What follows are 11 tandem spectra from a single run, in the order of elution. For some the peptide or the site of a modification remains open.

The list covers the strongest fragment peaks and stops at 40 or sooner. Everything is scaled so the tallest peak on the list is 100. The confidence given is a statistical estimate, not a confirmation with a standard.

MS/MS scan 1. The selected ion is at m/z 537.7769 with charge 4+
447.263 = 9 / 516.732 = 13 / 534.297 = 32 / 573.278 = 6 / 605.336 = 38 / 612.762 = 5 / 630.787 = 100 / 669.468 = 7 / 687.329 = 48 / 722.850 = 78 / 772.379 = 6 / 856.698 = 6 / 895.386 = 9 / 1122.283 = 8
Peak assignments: 447.263 y_4+, 534.297 y_5+ +S, 605.336 y_6+ +A, 895.386 b_8+, 516.732 b_9++ +H, 573.278 b_10++ +L, 630.787 b_11++ +D, 687.329 b_12++ +L, 722.850 b_13++ +A, 772.379 b_14++ +V
Peptide: RSYSGNETHLDLAVASGSKR
Estimated probability: 90%
Calculated mass: 2147.0719 Da; Precursor error: +3.0 ppm; Intensity explained: 93%; Bond coverage: 9 of 19; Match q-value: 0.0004

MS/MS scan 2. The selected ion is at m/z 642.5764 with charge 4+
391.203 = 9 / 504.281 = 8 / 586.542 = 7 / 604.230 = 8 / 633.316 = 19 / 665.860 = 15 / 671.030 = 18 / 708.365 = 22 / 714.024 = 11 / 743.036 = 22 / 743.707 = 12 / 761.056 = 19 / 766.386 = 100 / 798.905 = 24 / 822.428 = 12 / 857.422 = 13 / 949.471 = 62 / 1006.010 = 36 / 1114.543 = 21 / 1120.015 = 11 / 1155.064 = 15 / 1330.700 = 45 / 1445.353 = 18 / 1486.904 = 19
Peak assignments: 504.281 y_4+, 633.316 y_5+ +E, 1330.700 y_11+, 665.860 y_11++, 798.905 y_13++ +HE, 949.471 y_16++ +SVD, 1006.010 y_17++ +L, 766.386 y_20+++ +ASQ
Peptide: NGVASQLSVDHEPSKEQKEIESR
Estimated probability: 90%
Calculated mass: 2566.2623 Da; Precursor error: +5.5 ppm; Intensity explained: 57%; Bond coverage: 7 of 22; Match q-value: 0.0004

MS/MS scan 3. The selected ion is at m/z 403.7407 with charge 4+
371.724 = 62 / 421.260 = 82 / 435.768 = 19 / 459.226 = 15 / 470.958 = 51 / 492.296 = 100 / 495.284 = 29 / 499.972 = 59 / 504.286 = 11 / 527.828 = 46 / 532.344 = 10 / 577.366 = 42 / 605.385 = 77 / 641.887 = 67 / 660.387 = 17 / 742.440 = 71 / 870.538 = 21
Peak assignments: 421.260 y_3+ +FVR, 492.296 y_4+ +A, 605.385 y_5+ +L, 742.440 y_6+ +H, 371.724 y_6++, 870.538 y_7+ +K, 435.768 y_7++, 527.828 y_9++ +AL, 577.366 y_10++ +V, 641.887 y_11++ +E, 470.958 y_12+++ +K, 499.972 y_13+++ +S, 459.226 b_4+, 504.286 b_9++, 495.284 b_9-H2O++
Peptide: NSKEVALKHLAFVR
Estimated probability: 99%
Calculated mass: 1610.9257 Da; Precursor error: +5.0 ppm; Intensity explained: 97%; Bond coverage: 10 of 13; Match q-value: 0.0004

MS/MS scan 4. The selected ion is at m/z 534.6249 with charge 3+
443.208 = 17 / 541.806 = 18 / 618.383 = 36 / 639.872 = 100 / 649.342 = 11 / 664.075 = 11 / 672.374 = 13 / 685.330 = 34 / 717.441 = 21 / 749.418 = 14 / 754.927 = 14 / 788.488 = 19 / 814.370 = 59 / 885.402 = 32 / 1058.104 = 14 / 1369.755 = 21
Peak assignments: 618.383 y_5+, 717.441 y_6+ +V, 788.488 y_7+ +A, 685.330 b_6+, 814.370 b_7+ +E, 885.402 b_8+ +A, 443.208 b_8++
Peptide: DENRGLEAVETLKK
Estimated probability: 90%
Calculated mass: 1600.8420 Da; Precursor error: +6.7 ppm; Intensity explained: 50%; Bond coverage: 4 of 13; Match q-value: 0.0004

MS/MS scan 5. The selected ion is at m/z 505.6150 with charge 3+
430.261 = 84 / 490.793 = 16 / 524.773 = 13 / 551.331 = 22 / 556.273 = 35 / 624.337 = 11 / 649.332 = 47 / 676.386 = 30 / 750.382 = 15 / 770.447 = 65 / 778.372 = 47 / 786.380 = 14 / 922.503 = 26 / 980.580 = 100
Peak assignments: 430.261 y_4+, 770.447 y_7+ +PKD, 980.580 y_9+ +PL, 490.793 y_9++, 676.386 y_13++, 624.337 int. PKDPSV
Peptide: YGSNLPLPKDPSVK
Estimated probability: 90%
Calculated mass: 1513.8140 Da; Precursor error: +6.0 ppm; Intensity explained: 58%; Bond coverage: 4 of 13; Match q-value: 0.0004

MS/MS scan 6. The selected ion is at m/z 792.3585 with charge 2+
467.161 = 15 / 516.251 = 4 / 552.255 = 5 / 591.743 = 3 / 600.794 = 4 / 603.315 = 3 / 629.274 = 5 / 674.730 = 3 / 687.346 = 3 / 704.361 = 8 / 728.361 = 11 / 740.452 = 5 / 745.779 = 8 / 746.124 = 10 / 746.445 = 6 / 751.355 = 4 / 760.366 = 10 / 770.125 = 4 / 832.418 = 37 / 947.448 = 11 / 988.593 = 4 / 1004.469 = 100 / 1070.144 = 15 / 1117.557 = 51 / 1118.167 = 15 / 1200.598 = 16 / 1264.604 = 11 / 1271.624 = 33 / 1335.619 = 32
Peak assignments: 603.315 y_5+, 704.361 y_6+ +T, 832.418 y_8+ +GA, 947.448 y_9+ +D, 1004.469 y_10+ +G, 1117.557 y_11+ +I, 1264.604 y_12+ +M[+15.9949], 1335.619 y_13+ +A, 467.161 b_4+, 1200.598 y_12-CH4SO+, 1271.624 y_13-CH4SO+, 516.251 b_5-CH4SO+
Peptide: TM[+15.9949]AM[+15.9949]IGDGATDLEAR
Estimated probability: 99%
Calculated mass: 1582.6967 Da; Precursor error: +3.6 ppm; Intensity explained: 73%; Bond coverage: 8 of 14; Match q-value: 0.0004

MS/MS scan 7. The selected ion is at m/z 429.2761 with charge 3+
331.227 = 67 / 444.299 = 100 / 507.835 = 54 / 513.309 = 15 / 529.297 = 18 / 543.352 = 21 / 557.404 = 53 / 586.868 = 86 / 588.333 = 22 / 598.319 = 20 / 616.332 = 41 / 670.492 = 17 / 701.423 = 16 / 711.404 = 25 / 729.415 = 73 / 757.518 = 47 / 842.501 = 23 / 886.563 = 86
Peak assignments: 557.404 y_5+, 670.492 y_6+ +L, 757.518 y_7+ +S, 886.563 y_8+ +E, 507.835 y_9++ +K, 543.352 y_10++ +A, 586.868 y_11++ +S, 529.297 b_5+, 616.332 b_6+ +S, 729.415 b_7+ +L, 842.501 b_8+ +L, 598.319 b_6-H2O+, 711.404 b_7-H2O+, 701.423 a_7+
Peptide: LSAKESLLLALK
Estimated probability: 99%
Calculated mass: 1284.8017 Da; Precursor error: +3.7 ppm; Intensity explained: 74%; Bond coverage: 8 of 11; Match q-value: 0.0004

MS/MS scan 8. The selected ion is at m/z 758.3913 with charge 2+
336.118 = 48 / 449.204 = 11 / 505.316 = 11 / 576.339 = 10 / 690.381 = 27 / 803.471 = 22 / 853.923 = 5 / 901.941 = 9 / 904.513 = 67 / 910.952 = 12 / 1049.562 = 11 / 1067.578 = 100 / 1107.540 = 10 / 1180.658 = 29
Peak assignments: 576.339 y_6+, 690.381 y_7+ +N, 803.471 y_8+ +I, 904.513 y_9+ +T, 1067.578 y_10+ +Y, 1180.658 y_11+ +L, 336.118 b_3+ +DGY, 449.204 b_4+ +L, 1049.562 y_10-H2O+
Peptide: DGYLYTINASTLGK
Estimated probability: 90%
Calculated mass: 1514.7617 Da; Precursor error: +4.2 ppm; Intensity explained: 88%; Bond coverage: 6 of 13; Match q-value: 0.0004

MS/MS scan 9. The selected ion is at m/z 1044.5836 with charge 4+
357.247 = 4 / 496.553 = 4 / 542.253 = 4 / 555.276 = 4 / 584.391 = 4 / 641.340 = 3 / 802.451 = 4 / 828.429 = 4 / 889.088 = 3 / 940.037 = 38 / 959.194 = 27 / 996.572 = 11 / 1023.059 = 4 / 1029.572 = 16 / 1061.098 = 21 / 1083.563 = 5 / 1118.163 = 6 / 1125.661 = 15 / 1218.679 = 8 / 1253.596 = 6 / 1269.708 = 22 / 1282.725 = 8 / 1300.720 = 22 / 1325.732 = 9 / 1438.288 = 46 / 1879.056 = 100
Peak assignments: 357.247 y_3+ +PIK, 1125.661 y_10+, 1879.056 y_17+, 940.037 y_17++, 996.572 y_18++ +I, 1061.098 y_19++ +E, 1218.679 y_22++ +DSI, 1325.732 y_24++ +LT, 1438.288 y_26++ +PQ, 959.194 y_26+++, 1029.572 b_9+, 1300.720 b_12+ +IGT, 1282.725 b_12-H2O+, 555.276 int. PQLTD
Peptide: VQIKFEQGVIGTPQLTDSIEIPESVEVLGQKIDLNPIK
Estimated probability: 60%

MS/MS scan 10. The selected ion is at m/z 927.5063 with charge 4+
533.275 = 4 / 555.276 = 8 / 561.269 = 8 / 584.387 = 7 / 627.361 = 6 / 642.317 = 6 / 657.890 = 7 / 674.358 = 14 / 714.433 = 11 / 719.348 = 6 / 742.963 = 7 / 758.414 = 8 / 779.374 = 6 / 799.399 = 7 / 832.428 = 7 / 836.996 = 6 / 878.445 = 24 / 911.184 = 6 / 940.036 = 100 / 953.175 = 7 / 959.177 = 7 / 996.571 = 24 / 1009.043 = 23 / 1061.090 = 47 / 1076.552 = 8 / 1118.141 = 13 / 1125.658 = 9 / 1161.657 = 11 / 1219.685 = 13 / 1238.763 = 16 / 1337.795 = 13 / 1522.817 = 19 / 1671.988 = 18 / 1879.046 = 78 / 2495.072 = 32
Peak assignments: 584.387 y_5+, 1125.658 y_10+, 1238.763 y_11+ +L, 1337.795 y_12+ +V, 1879.046 y_17+, 940.036 y_17++, 996.571 y_18++ +I, 1061.090 y_19++ +E, 959.177 y_26+++, 561.269 b_5+, 674.358 b_6+ +I, 832.428 b_8+ +GT, 533.275 a_5+, 555.276 int. PQLTD
Peptide: FEQGVIGTPQLTDSIEIPESVEVLGQKIDLNPIK
Estimated probability: 90%
Calculated mass: 3705.9717 Da; Precursor error: +6.6 ppm; Intensity explained: 58%; Bond coverage: 10 of 33; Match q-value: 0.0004

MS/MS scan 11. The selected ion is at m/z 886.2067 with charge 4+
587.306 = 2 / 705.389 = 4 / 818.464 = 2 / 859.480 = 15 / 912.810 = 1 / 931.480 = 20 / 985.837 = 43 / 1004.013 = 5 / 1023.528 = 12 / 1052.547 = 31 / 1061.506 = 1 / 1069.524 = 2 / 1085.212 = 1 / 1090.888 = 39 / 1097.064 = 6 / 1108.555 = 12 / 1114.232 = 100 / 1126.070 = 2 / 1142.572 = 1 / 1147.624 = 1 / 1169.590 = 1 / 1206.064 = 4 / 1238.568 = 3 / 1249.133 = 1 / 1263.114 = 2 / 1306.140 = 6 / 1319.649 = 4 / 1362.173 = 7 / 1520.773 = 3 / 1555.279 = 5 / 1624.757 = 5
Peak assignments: 705.389 y_6+, 818.464 y_7+ +I, 1147.624 y_10+ +SEL, 859.480 y_15++, 1004.013 y_18++ +SSD, 1097.064 y_20++ +SV, 931.480 y_26+++, 985.837 y_27+++ +Y, 1023.528 y_28+++ +L, 1052.547 y_29+++ +S, 1090.888 y_30+++ +D, 587.306 b_6+, 1306.140 b_25++
Peptide: SLADSLYGTDRGLSVSSDTRAEISELITQLESK
Estimated probability: 90%
Calculated mass: 3540.7795 Da; Precursor error: +5.1 ppm; Intensity explained: 54%; Bond coverage: 12 of 32; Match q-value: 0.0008

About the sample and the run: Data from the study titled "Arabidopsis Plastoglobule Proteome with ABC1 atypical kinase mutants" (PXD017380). The sample was taken from Arabidopsis thaliana. Sample conditions: strain: Col-0; time: 2.5 weeks growth; medium: soil, 16 hour photoperiod. The protease here was trypsin. Mass spectrometer: Q Exactive.